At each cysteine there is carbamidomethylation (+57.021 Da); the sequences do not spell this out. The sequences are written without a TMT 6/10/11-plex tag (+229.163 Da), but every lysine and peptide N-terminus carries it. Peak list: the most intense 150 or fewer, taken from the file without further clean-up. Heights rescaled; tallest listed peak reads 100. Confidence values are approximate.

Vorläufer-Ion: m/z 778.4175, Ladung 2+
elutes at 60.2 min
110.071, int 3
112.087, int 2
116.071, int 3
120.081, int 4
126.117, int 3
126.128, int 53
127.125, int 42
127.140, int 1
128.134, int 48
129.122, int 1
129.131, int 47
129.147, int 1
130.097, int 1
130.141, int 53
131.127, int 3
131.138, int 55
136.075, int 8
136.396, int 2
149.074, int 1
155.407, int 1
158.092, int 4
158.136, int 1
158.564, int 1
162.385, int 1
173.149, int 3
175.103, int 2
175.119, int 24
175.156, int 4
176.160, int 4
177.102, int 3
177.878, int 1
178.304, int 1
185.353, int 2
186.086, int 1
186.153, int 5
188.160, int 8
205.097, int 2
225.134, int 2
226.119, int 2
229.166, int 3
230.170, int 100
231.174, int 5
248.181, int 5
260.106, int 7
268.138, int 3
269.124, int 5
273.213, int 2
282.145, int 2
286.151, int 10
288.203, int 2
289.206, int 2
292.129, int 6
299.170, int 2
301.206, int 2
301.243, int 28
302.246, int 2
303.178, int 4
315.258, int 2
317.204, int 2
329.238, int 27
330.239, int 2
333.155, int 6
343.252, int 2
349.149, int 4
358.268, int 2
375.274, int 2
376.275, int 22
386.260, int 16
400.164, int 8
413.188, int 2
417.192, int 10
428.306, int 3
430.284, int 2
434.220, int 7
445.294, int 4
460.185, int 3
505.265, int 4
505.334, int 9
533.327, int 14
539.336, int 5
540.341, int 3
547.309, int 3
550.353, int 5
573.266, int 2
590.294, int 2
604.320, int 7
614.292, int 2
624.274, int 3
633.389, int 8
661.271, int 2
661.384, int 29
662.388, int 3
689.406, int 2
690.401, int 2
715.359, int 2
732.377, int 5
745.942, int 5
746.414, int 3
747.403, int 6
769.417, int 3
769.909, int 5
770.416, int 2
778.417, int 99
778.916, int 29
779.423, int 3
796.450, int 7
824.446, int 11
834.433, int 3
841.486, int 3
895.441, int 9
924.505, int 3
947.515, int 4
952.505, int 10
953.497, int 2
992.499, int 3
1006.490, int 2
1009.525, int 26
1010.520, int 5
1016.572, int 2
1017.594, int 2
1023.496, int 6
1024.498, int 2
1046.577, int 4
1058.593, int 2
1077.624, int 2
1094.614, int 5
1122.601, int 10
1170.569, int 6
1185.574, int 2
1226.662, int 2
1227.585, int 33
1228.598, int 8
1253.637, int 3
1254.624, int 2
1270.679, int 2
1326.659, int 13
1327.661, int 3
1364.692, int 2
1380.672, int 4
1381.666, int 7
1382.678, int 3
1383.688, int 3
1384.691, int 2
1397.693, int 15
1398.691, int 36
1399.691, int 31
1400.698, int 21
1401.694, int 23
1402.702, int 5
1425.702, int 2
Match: VGFQYQGIMQR, 99%
Chemical formula: C67[13C]4H111N18[15N]O18S
Monoisotopic mass: 1554.8180 Da
Mass error: +1.6 ppm
Intensity explained: 72%
Bond coverage: 10 of 10
Taxon: Mus musculus
Order not fixed by the main ion series: none
Peak identities:
112.087,immonium R-NH3
120.081,immonium F
126.117,reporter ion
126.128,reporter ion
127.125,reporter ion
127.140,reporter ion
128.134,reporter ion
129.131,reporter ion
130.141,reporter ion
131.138,reporter ion
136.075,immonium Y
158.092,y(1)-NH3
175.119,y(1)
177.102,internal-GF-CO
186.086,internal-QG
205.097,internal-GF
230.170,intact tag
231.174,intact tag iso1
260.106,internal-MQ
286.151,y(2)-NH3
292.129,internal-QY
299.170,internal-QGI
301.243,a(1)
302.246,a(1) iso1
303.178,y(2)
329.238,b(1)
330.239,b(1) iso1
333.155,internal-GFQ
349.149,internal-YQG
358.268,a(2)
386.260,b(2)
417.192,y(3)-NH3
434.220,y(3)
505.334,a(3)
533.327,b(3)
547.309,y(4)
604.320,y(5)
614.292,y(10)²⁺
633.389,a(4)
661.384,b(4)
662.388,b(4) iso1
715.359,y(6)-NH3
732.377,y(6)
769.417,parent-H2O²⁺
769.909,parent-NH3²⁺
770.416,parent-NH3²⁺ iso1
778.417,parent²⁺
778.916,parent²⁺ iso1
779.423,parent²⁺ iso2
796.450,a(5)
824.446,b(5)
895.441,y(7)
924.505,a(6)
952.505,b(6)
992.499,b(7)-NH3
1006.490,y(8)-NH3
1009.525,b(7)
1010.520,b(7) iso1
1023.496,y(8)
1024.498,y(8) iso1
1094.614,a(8)
1122.601,b(8)
1170.569,y(9)
1227.585,y(10)
1228.598,y(10) iso1
1253.637,b(9)
1364.692,b(10)-NH3

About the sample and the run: Species in the dataset: Homo sapiens and Mus musculus. The protein sample was treated with trypsin for digestion. Frag. method: HCD.